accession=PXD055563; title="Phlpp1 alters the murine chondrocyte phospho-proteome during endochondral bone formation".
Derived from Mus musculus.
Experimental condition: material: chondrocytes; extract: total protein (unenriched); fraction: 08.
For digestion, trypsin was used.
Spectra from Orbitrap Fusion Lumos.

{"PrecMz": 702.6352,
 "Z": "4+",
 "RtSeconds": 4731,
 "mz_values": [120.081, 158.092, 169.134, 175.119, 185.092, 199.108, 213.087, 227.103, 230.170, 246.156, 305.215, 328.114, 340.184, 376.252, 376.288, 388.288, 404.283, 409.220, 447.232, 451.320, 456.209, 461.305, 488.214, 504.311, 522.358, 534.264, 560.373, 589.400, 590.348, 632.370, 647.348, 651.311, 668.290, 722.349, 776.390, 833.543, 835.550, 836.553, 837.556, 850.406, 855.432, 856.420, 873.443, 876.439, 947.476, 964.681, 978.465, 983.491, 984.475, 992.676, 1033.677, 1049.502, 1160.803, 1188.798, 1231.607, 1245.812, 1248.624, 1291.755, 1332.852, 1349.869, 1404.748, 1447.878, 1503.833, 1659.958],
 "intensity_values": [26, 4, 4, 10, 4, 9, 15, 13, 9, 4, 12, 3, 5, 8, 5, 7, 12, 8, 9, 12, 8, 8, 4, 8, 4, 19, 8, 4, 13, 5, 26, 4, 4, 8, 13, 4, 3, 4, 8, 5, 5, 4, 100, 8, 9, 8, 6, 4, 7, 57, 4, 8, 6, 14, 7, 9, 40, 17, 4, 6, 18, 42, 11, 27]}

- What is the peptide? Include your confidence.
  (tmtpro)-VGVK(tmtpro)PVGSDPDFQPELSGAGSR
Conf.: 0.99

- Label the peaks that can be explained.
  120.081 F immonium | 158.092 y1-17 | 175.119 y1 | 185.092 internal DP-28 | 199.108 internal PE-28 | 213.087 internal DP | 227.103 internal PE | 305.215 tag ion | 328.114 internal DPD | 340.184 internal PEL | 376.288 a1 | 404.283 b1 | 447.232 y5 | 456.209 internal PVGSD | 461.305 b2 | 488.214 internal PDFQ | 534.264 y6 | 560.373 b3 | 589.400 internal GVK(tmtpro) | 647.348 y7 | 776.390 y8 | 855.432 y9-18 | 856.420 y9-17 | 873.443 y9 | 964.681 a4 | 983.491 y10-18 | 984.475 y10-17 | 992.676 b4 | 1160.803 a6 | 1188.798 b6 | 1245.812 b7 | 1332.852 b8 | 1447.878 b9 | 1659.958 b11

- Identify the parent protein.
  Thioredoxin-like protein 1 (Txnl1, Q8CDN6), residues 2 to 23.